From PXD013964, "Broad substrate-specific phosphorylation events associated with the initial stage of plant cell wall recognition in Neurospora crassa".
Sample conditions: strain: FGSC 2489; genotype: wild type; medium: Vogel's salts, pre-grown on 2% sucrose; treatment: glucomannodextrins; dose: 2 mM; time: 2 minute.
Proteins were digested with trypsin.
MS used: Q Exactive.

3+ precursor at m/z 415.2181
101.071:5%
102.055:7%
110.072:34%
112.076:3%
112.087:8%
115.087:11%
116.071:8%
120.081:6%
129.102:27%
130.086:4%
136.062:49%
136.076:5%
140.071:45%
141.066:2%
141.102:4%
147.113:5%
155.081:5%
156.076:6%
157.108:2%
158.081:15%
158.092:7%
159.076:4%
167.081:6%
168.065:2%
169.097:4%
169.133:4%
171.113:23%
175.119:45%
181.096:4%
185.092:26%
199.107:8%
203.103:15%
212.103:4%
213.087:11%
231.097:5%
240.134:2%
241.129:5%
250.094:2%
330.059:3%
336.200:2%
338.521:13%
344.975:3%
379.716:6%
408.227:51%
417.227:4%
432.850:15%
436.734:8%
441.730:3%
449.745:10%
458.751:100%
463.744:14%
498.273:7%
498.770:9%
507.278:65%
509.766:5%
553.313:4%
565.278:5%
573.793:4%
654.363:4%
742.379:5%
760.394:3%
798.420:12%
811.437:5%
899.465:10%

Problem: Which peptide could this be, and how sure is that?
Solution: ETPTGSTRPAAR
Estimated confidence: 99%
Could also be: none found

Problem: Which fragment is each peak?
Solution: a1 = 102.055, imm R-NH3 = 112.087, internal TG-H2O = 141.066, internal PA-CO = 141.102, y1-H2O = 157.108, y1-NH3 = 158.092, internal TG = 159.076, internal PA = 169.097, internal TP-CO = 171.113, y1 = 175.119, internal TP-H2O = 181.096, internal TP = 199.107, a2 = 203.103, b2-H2O = 213.087, b2 = 231.097, internal PAA = 240.134, y6²⁺ = 336.200, y10³⁺ = 338.521, y7²⁺ = 379.716, y8²⁺ = 408.227, y9-H2O²⁺ = 449.745, y9²⁺ = 458.751, y10-H2O²⁺ = 498.273, y10²⁺ = 507.278, y6-NH3 = 654.363, y8-NH3 = 798.420, y9-NH3 = 899.465